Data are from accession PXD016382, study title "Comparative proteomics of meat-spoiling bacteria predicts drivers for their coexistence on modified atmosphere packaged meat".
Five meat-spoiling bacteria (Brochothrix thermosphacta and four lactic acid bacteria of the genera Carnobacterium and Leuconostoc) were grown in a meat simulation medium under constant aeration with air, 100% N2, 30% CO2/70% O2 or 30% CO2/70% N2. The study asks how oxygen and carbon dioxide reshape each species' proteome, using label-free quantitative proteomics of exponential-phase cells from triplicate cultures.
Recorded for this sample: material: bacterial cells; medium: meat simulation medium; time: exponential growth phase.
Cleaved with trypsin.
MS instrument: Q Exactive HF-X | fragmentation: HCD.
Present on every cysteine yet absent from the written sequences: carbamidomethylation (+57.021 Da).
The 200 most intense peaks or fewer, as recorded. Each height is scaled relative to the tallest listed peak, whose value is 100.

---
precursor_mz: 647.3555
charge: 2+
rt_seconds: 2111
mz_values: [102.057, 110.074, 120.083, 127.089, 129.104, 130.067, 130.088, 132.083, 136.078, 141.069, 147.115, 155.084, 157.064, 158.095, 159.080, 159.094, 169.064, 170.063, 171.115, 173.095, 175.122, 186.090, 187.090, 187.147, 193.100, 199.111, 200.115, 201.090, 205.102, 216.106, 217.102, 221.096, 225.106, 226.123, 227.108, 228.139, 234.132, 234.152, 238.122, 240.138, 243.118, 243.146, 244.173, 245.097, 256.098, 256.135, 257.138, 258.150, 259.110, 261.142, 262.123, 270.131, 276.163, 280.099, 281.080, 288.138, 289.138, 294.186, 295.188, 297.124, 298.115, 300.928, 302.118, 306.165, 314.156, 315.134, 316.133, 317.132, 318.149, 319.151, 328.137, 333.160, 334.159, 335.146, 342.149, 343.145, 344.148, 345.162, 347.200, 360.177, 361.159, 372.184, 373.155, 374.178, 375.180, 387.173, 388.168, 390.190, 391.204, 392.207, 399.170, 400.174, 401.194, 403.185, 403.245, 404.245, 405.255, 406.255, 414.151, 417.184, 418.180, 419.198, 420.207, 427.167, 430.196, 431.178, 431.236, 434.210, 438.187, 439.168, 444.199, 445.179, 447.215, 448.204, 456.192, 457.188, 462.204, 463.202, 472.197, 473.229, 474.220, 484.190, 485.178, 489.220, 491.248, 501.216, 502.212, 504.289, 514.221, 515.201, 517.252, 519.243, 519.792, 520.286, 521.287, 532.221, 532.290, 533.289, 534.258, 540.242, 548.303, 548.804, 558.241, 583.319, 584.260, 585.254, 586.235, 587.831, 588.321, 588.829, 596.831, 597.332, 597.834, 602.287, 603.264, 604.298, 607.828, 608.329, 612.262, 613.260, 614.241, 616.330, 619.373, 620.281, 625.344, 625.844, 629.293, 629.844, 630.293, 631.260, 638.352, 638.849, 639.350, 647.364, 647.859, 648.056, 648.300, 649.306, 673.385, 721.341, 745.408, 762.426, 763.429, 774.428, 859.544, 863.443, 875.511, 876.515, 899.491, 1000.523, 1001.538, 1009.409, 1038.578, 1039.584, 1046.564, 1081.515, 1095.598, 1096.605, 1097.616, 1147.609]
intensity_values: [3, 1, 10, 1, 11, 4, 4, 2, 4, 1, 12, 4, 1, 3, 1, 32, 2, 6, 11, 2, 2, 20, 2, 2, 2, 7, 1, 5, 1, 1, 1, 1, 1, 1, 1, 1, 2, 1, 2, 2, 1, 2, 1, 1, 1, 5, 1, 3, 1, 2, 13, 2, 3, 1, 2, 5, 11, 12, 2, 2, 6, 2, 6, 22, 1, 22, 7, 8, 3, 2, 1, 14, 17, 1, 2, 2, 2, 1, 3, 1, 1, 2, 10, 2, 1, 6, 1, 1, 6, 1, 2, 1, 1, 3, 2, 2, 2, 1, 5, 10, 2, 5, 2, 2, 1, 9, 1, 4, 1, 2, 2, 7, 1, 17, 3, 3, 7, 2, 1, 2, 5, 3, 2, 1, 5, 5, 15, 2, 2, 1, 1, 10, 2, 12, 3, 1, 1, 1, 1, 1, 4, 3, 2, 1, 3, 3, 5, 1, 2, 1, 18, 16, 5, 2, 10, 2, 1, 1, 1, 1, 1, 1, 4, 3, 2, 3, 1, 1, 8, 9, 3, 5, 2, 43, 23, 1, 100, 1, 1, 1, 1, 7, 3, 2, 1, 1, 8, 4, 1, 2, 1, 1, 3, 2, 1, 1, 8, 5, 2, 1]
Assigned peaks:
mz,ion
147.115,y(1) +K
294.186,y(2) +F
520.286,y(4) +PE
762.426,y(6) +NK
875.511,y(7) +I
1038.578,y(8) +Y
519.792,y(8)(2+)
1095.598,y(9) +G
548.303,y(9)(2+)
596.831,y(10)(2+) +P
199.111,b(2) +TP
256.135,b(3) +G
419.198,b(4) +Y
774.428,b(7) +INK
1000.523,b(9) +PE
129.104,y(1)-H2O
130.088,y(1)-NH3
587.831,y(10)-H2O(2+)
588.321,y(10)-NH3(2+)
238.122,b(3)-H2O
171.115,a(2)
228.139,a(3)
391.204,a(4)
638.352,prec-H2O(2+)
318.149,PGY internal
374.178,PEF internal
431.236,PGYI internal
102.057,imm(E)
120.083,imm(F)
136.078,imm(Y)
200.115,b(2)+i
257.138,b(3)+i
295.188,y(2)+i
319.151,PGY internal+i
392.207,a(4)+i
521.287,y(4)+i
548.804,y(9)(2+)+i
588.829,y(10)-NH3(2+)+i
597.332,y(10)(2+)+i
597.834,y(10)(2+)+2i
638.849,prec-H2O(2+)+i
639.350,prec-H2O(2+)+2i
763.429,y(6)+i
876.515,y(7)+i
1039.584,y(8)+i
1096.605,y(9)+i
1097.616,y(9)+2i
Assignment: TPGYINKPEFK (99%)
Modifications: none
Formula: C61H92N14O17
Calculated mass: 1292.6765 Da
Error: +15.4 ppm
Cleavages seen: 8 of 10
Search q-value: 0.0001
Observed mass: 1292.696 Da